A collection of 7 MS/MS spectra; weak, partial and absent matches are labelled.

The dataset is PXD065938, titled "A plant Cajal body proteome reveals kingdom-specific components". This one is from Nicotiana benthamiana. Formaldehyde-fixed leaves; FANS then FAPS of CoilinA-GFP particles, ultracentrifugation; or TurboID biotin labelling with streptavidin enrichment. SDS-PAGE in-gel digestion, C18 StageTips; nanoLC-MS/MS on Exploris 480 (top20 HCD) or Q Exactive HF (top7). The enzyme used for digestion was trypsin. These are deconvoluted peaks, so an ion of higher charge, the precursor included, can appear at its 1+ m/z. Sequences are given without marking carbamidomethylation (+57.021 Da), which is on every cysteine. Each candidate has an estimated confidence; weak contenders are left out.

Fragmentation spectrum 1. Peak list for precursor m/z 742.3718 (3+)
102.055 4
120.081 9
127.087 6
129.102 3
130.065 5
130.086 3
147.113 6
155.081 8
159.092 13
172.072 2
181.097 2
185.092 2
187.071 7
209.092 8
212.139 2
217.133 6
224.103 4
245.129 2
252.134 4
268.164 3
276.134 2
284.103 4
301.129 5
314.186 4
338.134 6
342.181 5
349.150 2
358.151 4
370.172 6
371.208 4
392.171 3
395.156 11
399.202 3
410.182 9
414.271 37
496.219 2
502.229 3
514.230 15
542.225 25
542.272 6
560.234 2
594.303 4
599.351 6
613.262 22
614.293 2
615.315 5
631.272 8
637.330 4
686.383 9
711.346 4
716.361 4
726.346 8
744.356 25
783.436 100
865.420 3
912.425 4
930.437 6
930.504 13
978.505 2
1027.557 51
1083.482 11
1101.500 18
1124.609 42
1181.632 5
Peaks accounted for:
  147.113 y1
  414.271 y4
  599.351 y6
  686.383 y7
  783.436 y8
  930.504 y9
  1027.557 y10
  1124.609 y11
  1181.632 y12
  560.234 b5
  631.272 b6
  744.356 b7
  930.437 b8
  1101.500 b10
  129.102 y1-H2O
  130.086 y1-NH3
  209.092 b2-H2O
  338.134 b3-H2O
  395.156 b4-H2O
  542.225 b5-H2O
  613.262 b6-H2O
  726.346 b7-H2O
  912.425 b8-H2O
  1083.482 b10-H2O
  102.055 a1
  716.361 a7
  127.087 GP-CO internal
  155.081 GP internal
  172.072 NG internal
  185.092 PS internal
  187.071 EG internal
  217.133 PF-CO internal
  245.129 PF internal
  252.134 GPP internal
  268.164 PGI internal
  276.134 GFA internal
  301.129 WN internal
  342.181 PPF internal
  358.151 WNG internal
  370.172 PSGQ internal
  371.208 AIW internal
  399.202 GPPF internal
  502.229 PEGFA internal
  614.293 PFPSGQ internal
  615.315 PEGFAI internal
  120.081 imm. F
  159.092 imm. W
Peptide call: EPEGFAIWNGPPFPSGQPGIK
Certainty: 0.99
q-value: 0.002

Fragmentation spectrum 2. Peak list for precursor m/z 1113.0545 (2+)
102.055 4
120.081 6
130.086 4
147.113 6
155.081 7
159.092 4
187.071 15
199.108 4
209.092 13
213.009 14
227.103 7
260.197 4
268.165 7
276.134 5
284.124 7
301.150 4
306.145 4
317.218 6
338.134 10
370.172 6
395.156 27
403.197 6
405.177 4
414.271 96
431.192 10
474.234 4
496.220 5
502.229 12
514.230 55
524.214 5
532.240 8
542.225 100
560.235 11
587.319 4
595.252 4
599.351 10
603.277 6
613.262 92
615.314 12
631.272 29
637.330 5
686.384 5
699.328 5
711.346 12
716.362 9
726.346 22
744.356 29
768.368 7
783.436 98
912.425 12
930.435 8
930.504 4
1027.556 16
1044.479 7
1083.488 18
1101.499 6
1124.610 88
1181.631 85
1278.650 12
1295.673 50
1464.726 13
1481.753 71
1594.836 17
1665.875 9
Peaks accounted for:
  147.113 y1
  260.197 y2
  317.218 y3
  414.271 y4
  599.351 y6
  686.384 y7
  783.436 y8
  930.504 y9
  1027.556 y10
  1124.610 y11
  1181.631 y12
  1295.673 y13
  1481.753 y14
  1594.836 y15
  1665.875 y16
  227.103 b2
  560.235 b5
  631.272 b6
  744.356 b7
  930.435 b8
  1044.479 b9
  1101.499 b10
  130.086 y1-NH3
  1278.650 y13-NH3
  1464.726 y14-NH3
  209.092 b2-H2O
  338.134 b3-H2O
  395.156 b4-H2O
  542.225 b5-H2O
  613.262 b6-H2O
  726.346 b7-H2O
  912.425 b8-H2O
  1083.488 b10-H2O
  102.055 a1
  199.108 a2
  532.240 a5
  603.277 a6
  716.362 a7
  155.081 GP internal
  187.071 EG internal
  268.165 PGI internal
  276.134 GFA internal
  284.124 PEG internal
  370.172 PSGQ internal
  405.177 EGFA internal
  431.192 PEGF internal
  502.229 PEGFA internal
  615.314 PEGFAI internal
  120.081 imm. F
  159.092 imm. W
Peptide call: EPEGFAIWNGPPFPSGQPGIK
Certainty: 0.99
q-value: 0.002

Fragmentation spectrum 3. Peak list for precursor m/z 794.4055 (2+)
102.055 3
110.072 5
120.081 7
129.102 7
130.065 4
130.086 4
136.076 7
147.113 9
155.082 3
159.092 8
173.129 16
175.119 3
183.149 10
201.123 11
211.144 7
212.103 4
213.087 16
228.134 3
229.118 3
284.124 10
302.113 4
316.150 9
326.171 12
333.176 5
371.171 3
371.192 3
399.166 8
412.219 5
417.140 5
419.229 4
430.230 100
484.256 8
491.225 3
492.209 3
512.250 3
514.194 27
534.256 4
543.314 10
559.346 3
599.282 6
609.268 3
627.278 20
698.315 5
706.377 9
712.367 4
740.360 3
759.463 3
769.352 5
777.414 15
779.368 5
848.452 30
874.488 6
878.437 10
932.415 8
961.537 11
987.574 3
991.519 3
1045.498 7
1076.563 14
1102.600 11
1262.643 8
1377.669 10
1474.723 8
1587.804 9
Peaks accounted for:
  147.113 y1
  512.250 y4
  627.278 y5
  740.360 y6
  848.452 b8
  961.537 b9
  1076.563 b10
  129.102 y1-H2O
  130.086 y1-NH3
  201.123 y2-NH3
  609.268 y5-H2O
  1587.804 parent
  136.076 imm. Y
Peptide call: DVYAKSALIDMYAK
Certainty: 0.55

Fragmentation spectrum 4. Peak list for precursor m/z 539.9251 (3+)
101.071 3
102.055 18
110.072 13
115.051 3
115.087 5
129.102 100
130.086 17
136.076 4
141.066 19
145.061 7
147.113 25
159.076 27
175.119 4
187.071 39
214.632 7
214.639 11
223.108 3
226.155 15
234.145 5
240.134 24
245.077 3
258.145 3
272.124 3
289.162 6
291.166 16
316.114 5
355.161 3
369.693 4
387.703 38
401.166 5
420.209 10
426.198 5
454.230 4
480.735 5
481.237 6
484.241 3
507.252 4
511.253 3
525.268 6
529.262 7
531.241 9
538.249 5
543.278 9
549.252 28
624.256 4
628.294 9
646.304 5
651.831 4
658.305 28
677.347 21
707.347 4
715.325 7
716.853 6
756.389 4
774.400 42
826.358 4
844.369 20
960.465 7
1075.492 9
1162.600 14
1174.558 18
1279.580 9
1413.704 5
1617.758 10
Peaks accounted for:
  147.113 y1
  234.145 y2
  291.166 y3
  420.209 y4
  549.252 y5
  677.347 y6
  774.400 y7
  387.703 y7 2+
  960.465 y9
  480.735 y9 2+
  1075.492 y10
  538.249 y10 2+
  1174.558 y11
  651.831 y12 2+
  187.071 b2
  316.114 b3
  543.278 b5
  658.305 b6
  715.325 b7
  844.369 b8
  129.102 y1-H2O
  130.086 y1-NH3
  531.241 y5-H2O
  756.389 y7-H2O
  707.347 y13-H2O 2+
  426.198 b4-H2O
  525.268 b5-H2O
  826.358 b8-H2O
  159.076 a2
  1617.758 parent
  145.061 GS internal
  226.155 PK internal
  240.134 EK-H2O internal
  245.077 DE internal
  258.145 EK internal
  272.124 VDG internal
  401.166 VDGE internal
  484.241 EPKE internal
  628.294 PKEEGS internal
  102.055 imm. E
  481.237 y9 2+ isotope
Peptide call: ADEKVDGEPKEEGSK
Certainty: 0.99
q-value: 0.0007

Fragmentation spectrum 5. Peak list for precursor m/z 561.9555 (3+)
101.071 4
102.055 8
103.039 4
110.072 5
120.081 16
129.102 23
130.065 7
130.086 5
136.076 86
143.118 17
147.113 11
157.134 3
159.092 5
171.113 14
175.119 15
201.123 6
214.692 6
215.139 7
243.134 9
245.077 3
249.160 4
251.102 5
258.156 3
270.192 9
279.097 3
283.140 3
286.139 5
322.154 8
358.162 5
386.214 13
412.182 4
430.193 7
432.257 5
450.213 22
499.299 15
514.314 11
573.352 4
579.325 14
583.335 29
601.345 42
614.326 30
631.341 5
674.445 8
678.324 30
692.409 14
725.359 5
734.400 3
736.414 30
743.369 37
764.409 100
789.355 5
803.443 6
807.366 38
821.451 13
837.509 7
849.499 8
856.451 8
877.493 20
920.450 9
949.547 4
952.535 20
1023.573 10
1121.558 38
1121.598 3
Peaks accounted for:
  175.119 y1
  322.154 y2
  450.213 y3
  678.324 y5
  807.366 y6
  920.450 y7
  270.192 b2
  514.314 b4
  601.345 b5
  764.409 b6
  877.493 b7
  1121.558 b9
  258.156 y2-CH4SO
  386.214 y3-CH4SO
  499.299 y4-CH4SO
  614.326 y5-CH4SO
  743.369 y6-CH4SO
  789.355 y6-H2O
  856.451 y7-CH4SO
  583.335 b5-H2O
  573.352 a5
  736.414 a6
  849.499 a7
  215.139 LE-CO internal
  243.134 LE internal
  245.077 ED internal
  251.102 SY internal
  358.162 LED internal
  101.071 imm. Q
  102.055 imm. E
  120.081 imm. F
  136.076 imm. Y
Peptide call: RIPFSYLEDIQM[Oxidation]R
Certainty: 0.99
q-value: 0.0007

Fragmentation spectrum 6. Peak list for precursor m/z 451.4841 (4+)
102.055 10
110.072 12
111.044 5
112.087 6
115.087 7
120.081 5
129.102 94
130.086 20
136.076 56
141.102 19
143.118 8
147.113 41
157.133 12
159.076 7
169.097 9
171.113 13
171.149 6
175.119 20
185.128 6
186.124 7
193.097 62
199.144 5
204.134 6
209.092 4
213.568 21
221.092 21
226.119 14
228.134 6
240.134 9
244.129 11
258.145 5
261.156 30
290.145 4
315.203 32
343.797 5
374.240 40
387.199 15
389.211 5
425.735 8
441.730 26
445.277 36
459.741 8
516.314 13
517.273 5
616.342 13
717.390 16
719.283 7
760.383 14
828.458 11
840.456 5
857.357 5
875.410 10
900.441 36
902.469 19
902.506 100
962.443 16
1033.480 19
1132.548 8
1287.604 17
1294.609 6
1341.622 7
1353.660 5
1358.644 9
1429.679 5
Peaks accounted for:
  147.113 y1
  445.277 y4
  261.156 b2
  374.240 b3
  1358.644 b11
  1429.679 b12
  129.102 y1-H2O
  130.086 y1-NH3
  258.145 y2-NH3
  900.441 b8-NH3
  1341.622 b11-NH3
  102.055 imm. E
  120.081 imm. F
  136.076 imm. Y
Peptide call: FLLKDNGEYFMAVQK
Certainty: 0.90
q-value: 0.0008

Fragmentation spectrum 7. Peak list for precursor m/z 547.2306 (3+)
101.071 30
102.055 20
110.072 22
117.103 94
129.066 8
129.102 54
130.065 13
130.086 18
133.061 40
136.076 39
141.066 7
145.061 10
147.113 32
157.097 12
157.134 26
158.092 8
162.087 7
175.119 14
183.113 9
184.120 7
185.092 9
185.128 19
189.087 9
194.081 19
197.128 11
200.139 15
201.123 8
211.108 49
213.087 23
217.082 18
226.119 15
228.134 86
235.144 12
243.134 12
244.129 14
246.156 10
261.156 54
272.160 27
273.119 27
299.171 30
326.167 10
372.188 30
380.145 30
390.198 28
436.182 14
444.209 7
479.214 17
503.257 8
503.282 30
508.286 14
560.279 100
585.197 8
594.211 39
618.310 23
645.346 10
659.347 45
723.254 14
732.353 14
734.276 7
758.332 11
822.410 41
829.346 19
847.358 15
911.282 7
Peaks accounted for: -
Peptide call: no reliable match